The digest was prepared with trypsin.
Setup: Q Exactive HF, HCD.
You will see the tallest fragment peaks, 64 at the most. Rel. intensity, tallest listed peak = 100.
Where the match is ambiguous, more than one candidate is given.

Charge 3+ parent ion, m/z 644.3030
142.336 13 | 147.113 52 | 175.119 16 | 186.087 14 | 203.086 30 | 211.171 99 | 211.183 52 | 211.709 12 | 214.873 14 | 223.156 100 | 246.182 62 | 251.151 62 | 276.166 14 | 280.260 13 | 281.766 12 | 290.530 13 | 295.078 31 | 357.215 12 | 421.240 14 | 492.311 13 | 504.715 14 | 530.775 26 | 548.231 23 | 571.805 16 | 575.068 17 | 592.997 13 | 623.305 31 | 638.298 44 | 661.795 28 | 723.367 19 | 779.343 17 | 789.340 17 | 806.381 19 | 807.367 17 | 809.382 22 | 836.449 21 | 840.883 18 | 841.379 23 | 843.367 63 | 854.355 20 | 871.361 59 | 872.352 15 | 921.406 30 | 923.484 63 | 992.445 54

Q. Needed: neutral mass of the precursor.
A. Computed: 1929.887 Da. Method: (m/z − 1.00728) × 3.

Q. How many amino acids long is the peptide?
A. Number of residues: 17.

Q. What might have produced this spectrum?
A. HIM(+15.99)EDASAHSINYAEVK - 99%

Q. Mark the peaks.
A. 147.113 [y1+] | 223.156 [a2+] | 246.182 [y2+] | 251.151 [b2+] | 357.215 [y3-H2O+] | 504.715 [b9++] | 530.775 [y9++] | 548.231 [b10++] | 638.298 [precursor-H2O+++] | 661.795 [b12++] | 723.367 [y6+] | 807.367 [b8-CH4SO+] | 836.449 [y7+] | 840.883 [y15++] | 841.379 [y15++ M+1] | 843.367 [b15++] | 871.361 [b8+] | 923.484 [y8+]

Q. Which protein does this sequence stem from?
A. Phosphate-specific transport system accessory protein PhoU (phoU, Q0K8Z2), residues 111 to 127.